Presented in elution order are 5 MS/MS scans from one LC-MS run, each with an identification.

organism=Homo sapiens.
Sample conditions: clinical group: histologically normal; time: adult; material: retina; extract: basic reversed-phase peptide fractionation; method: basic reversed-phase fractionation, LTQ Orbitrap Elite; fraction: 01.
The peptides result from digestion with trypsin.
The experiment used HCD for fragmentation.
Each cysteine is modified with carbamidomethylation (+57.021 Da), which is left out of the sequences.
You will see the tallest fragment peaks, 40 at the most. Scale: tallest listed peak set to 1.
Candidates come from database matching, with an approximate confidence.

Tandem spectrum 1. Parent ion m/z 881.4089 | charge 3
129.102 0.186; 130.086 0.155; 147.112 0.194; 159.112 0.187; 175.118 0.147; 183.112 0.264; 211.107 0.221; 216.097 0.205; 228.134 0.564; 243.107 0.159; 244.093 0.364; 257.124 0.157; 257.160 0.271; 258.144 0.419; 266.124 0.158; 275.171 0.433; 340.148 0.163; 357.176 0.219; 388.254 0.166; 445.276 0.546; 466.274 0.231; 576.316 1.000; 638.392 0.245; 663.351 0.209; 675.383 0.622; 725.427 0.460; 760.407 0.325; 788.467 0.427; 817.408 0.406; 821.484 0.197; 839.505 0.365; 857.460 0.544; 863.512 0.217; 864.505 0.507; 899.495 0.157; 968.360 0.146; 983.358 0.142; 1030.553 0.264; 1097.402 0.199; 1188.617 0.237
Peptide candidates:
1. LNESDEQHQENEGTNQLVMGIQK at M+1, probability 85%
Matched peaks:
  576.316 y_5
  675.383 y_6
  228.134 b_2
  445.276 y_4
  275.171 y_2
  788.467 y_7
  258.144 y_2-17
  244.093 internal NE
  257.160 y_2-18
  211.107 b_2-17
  357.176 b_3
  216.097 internal TN
  147.112 y_1
  129.102 y_1-18
  388.254 y_3
  340.148 b_3-17
  243.107 internal NQ
  266.124 internal QH
  899.495 y_8-17
  130.086 y_1-17

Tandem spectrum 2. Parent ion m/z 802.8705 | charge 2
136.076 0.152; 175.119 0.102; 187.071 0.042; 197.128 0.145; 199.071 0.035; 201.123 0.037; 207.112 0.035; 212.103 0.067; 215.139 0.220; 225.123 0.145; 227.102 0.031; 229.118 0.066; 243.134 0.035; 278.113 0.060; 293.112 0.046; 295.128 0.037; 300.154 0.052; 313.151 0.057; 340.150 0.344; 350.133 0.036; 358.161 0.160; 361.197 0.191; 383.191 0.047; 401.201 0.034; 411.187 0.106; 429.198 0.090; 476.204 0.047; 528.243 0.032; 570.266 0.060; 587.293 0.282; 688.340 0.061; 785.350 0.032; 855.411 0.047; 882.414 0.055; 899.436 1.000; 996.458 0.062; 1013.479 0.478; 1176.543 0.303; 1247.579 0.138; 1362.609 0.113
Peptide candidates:
1. ELDAYNPNTPEWR, probability 99%
Matched peaks:
  899.436 y_7
  1013.479 y_8
  340.150 b_3-18
  1176.543 y_9
  587.293 y_4
  215.139 a_2
  361.197 y_2
  358.161 b_3
  136.076 imm(Y)
  225.123 b_2-18
  1247.579 y_10
  1362.609 y_11
  411.187 b_4-18
  175.119 y_1
  429.198 b_4
  212.103 internal NP
  229.118 internal LD
  996.458 y_8-17
  688.340 y_5
  570.266 y_4-17
  278.113 internal YN
  313.151 internal PNT
  882.414 y_7-17
  300.154 internal LDA
  187.071 internal DA
  201.123 internal LD-28
  350.133 internal DAY
  243.134 b_2
  401.201 a_4
  785.350 b_7-18
  227.102 internal PE

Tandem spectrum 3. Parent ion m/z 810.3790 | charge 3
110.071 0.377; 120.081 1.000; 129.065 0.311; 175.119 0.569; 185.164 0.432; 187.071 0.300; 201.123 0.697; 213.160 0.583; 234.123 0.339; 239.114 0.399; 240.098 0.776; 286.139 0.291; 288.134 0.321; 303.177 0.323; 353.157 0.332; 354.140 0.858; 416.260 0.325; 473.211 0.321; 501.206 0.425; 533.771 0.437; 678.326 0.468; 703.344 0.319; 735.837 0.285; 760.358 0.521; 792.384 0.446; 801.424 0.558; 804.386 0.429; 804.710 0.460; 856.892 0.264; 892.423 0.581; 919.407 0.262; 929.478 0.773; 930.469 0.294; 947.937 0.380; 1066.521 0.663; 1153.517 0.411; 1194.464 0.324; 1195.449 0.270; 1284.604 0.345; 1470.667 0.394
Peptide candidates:
1. QQNFQAELDASMHQQQELQR, probability 99%
Matched peaks:
  120.081 imm(F)
  354.140 b_3-17
  240.098 b_2-17
  929.478 y_7
  1066.521 y_8
  892.423 y_15^2+
  175.119 y_1
  801.424 y_6
  678.326 y_11^2+
  804.710 prec-17^3+
  792.384 y_13^2+
  533.771 y_8^2+
  804.386 prec-18^3+
  501.206 b_4-17
  239.114 b_2-18
  1470.667 y_12
  947.937 y_16-17^2+
  110.071 imm(H)
  1284.604 y_10
  353.157 b_3-18
  416.260 y_3
  303.177 y_2
  187.071 internal DA
  735.837 y_12^2+
  856.892 y_14^2+

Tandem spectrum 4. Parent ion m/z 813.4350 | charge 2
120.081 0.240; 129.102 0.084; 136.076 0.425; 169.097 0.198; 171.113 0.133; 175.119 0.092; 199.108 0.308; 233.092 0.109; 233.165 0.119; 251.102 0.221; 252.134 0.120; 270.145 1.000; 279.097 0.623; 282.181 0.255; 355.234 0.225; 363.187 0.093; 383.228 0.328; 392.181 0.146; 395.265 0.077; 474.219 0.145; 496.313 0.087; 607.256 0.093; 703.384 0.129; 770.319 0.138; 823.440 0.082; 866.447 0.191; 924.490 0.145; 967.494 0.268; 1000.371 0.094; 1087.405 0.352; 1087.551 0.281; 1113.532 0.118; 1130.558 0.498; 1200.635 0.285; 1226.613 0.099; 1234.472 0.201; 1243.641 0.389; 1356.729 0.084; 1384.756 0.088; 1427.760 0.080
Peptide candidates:
1. TPAILYTYSGLR[Deamidated]NR, probability 95%
Matched peaks:
  270.145 b_3
  1130.558 y_9
  136.076 imm(Y)
  1243.641 y_10
  383.228 b_4
  199.108 b_2
  967.494 y_8
  282.181 internal PAI
  355.234 a_4
  251.102 internal YS
  169.097 internal PA
  866.447 y_7
  171.113 a_2
  703.384 y_6
  252.134 b_3-18
  1113.532 y_9-17
  233.092 internal YS-18
  1226.613 y_10-17
  175.119 y_1
  496.313 b_5
  1356.729 y_11
  1427.760 y_12
  395.265 internal PAIL

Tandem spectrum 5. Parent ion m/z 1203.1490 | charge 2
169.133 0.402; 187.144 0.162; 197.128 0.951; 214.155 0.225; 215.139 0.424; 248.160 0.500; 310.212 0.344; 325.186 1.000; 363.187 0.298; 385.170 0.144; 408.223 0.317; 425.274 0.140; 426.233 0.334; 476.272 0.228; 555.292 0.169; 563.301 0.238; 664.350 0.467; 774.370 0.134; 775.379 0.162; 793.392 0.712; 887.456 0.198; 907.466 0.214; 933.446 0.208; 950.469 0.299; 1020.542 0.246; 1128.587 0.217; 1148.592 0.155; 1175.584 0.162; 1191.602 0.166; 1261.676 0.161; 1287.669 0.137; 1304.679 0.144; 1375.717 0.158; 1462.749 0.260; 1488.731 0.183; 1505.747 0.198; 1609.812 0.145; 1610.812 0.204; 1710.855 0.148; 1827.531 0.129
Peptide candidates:
1. ITIPVQTFSNLQIR[Deamidated]ETSLDTK, probability 99%
Matched peaks:
  325.186 internal PVQ
  197.128 b_2-18
  793.392 y_7
  248.160 y_2
  664.350 y_6
  215.139 b_2
  310.212 b_3-18
  426.233 internal PVQT
  950.469 y_8
  363.187 y_3
  563.301 y_5
  476.272 y_4
  933.446 y_8-17
  187.144 a_2
  775.379 y_7-18
  425.274 b_4
  1287.669 y_11-17